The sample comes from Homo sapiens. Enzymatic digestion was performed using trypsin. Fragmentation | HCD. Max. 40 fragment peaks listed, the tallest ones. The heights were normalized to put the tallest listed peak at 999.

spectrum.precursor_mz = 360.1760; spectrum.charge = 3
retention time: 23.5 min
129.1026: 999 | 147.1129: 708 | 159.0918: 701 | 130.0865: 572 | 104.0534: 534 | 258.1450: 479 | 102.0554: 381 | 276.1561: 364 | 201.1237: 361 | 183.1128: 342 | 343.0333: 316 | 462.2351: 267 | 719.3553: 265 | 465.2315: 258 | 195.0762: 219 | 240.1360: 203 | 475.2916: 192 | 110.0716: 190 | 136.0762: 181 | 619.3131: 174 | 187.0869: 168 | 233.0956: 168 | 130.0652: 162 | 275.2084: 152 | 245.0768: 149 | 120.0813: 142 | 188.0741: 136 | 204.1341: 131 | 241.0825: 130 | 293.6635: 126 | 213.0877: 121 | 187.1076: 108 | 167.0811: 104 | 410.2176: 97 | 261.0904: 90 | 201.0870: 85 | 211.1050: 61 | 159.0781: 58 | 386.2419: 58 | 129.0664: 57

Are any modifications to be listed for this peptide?
No, nothing to report.

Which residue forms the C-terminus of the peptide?
Lysine, i.e. K.

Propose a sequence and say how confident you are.
MEVDEAEKK - high

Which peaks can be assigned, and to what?
102.0554 [imm(E)], 104.0534 [imm(M)], 129.1026 [y1-H2O+], 130.0865 [y1-NH3+], 147.1129 [y1+], 233.0956 [a2+], 261.0904 [b2+], 275.2084 [y2+], 293.6635 [y5-H2O++], 386.2419 [y3-H2O+], 465.2315 [y8-H2O++], 475.2916 [y4+], 719.3553 [y6+]

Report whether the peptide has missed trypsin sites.
Yes: after K8 (1 in all).

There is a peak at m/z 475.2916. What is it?
That peak, m/z 475.2916, is y4+: the last 4 residues (AEKK), charge 1+.

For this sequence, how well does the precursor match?
Since the calculated m/z is 360.1744, the error works out to +4.6 ppm.